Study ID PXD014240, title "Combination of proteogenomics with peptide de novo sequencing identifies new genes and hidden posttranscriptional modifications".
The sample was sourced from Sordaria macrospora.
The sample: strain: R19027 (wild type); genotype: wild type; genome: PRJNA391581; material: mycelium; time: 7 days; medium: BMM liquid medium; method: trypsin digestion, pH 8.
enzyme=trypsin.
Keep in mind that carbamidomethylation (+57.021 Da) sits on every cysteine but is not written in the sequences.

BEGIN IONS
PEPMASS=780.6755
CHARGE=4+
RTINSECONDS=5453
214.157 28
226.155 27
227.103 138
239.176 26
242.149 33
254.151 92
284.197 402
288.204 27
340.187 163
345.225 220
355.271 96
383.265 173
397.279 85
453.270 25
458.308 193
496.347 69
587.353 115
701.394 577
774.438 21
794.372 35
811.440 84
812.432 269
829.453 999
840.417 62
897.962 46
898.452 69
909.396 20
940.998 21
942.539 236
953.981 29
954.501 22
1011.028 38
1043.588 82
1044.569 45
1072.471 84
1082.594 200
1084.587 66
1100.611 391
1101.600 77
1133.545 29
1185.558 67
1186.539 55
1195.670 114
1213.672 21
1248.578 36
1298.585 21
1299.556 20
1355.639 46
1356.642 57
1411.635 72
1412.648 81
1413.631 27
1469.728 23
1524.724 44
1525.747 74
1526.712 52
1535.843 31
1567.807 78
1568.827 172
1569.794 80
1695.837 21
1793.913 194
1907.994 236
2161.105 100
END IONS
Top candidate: VLAVLYDGGKHGEEVPELLGTIQNELGIR (0.99)
Monoisotopic mass: 3118.6663 Da; Error: +2.1 ppm; Intensity explained: 72%; From protein: Formate dehydrogenase (SMACR_02657, A0A8S9A2M9); Protein positions: 77-105
Marked peaks: {"y2": 288.204, "y3": 345.225, "y4": 458.308, "y5": 587.353, "y6": 701.394, "y7": 829.453, "y8": 942.539, "y9": 1043.588, "y10": 1100.611, "y11": 1213.672, "b3": 284.197, "b4": 383.265, "b5": 496.347, "b7": 774.438, "b15": 1567.807, "b17": 1793.913, "y7-H2O": 811.440, "y7-NH3": 812.432, "y10-H2O": 1082.594, "y11-H2O": 1195.670, "y14-NH3": 1535.843, "b21-NH3": 2161.105, "a4": 355.271, "int IQ-CO": 214.157, "int PE": 227.103, "int IQ": 242.149, "int PEL": 340.187, "int LAVL": 397.279, "int PELL": 453.270}